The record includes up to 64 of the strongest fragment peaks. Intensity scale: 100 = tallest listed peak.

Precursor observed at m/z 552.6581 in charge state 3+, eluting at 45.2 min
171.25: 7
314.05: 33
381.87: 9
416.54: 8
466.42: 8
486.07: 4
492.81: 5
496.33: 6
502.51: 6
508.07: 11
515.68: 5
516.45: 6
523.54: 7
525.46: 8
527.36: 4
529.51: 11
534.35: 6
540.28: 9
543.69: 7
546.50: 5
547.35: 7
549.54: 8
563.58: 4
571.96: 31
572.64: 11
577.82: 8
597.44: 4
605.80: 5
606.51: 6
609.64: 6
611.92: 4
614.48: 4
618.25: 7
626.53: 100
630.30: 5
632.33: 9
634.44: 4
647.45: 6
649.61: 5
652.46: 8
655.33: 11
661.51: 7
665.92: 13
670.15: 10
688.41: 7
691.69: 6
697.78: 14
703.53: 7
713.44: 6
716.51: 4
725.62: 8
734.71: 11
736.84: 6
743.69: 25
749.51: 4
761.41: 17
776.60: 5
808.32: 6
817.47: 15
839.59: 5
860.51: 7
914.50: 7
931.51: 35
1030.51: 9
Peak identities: 416.54 (y3), 529.51 (y4), 626.53 (y5), 314.05 (y5²⁺), 725.62 (y6), 839.59 (y7), 577.82 (y10²⁺), 670.15 (y12²⁺), 743.69 (y13²⁺), 171.25 (b2), 688.41 (b7), 817.47 (b8), 931.51 (b9), 466.42 (b9²⁺), 1030.51 (b10), 734.71 (y13-H2O²⁺), 914.50 (b9-NH3)
Matches: {"AVFKGGQENVPILKR": 0.99}
Mods: none | Elemental formula: C75H126N22O20 | Calculated monoisotopic mass: 1654.9519 Da | Share of listed intensity explained: 47% | Organism: Pogona vitticeps | Observed mass: 1654.952 Da

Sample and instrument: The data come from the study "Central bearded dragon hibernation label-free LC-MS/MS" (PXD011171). The specimen is from Pogona vitticeps. Enzymatic digestion was performed using trypsin. Recorded on Orbitrap Fusion Lumos. Fragment masses are of low resolution, good to about 0.5 m/z.